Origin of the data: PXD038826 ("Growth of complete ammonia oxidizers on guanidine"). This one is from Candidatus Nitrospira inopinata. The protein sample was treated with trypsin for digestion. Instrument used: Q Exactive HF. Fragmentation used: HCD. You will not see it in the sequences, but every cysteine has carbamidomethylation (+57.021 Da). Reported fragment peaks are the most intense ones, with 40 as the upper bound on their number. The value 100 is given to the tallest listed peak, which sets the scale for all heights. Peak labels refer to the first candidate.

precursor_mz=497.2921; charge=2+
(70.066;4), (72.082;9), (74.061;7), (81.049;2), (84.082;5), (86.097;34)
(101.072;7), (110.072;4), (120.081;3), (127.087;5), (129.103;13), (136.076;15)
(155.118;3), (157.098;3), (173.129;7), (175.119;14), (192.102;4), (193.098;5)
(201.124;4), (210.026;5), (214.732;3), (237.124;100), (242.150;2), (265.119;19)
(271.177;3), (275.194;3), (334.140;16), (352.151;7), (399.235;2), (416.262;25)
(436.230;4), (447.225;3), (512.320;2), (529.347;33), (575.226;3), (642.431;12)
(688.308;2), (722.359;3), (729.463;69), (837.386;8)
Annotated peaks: y1 = 175.119 | y4 = 416.262 | y5 = 529.347 | y6 = 642.431 | y7 = 729.463 | b2 = 265.119 | b3 = 352.151 | y2-NH3 = 271.177 | y4-NH3 = 399.235 | y5-NH3 = 512.320 | b3-H2O = 334.140 | b4-H2O = 447.225 | a1 = 74.061 | a2 = 237.124 | int SI-CO = 173.129 | int SI = 201.124 | int IGA = 242.150 | immonium L/I = 86.097 | immonium Y = 136.076
Proposed peptide: TYSIIGAIR
Est. probability: 99%
Other candidates: none found
PTMs: none
Error: +4.2 ppm
Intensity explained: 79%
Cleavages seen: 5 of 8
Species: Candidatus Nitrospira
Measured neutral mass: 992.570 Da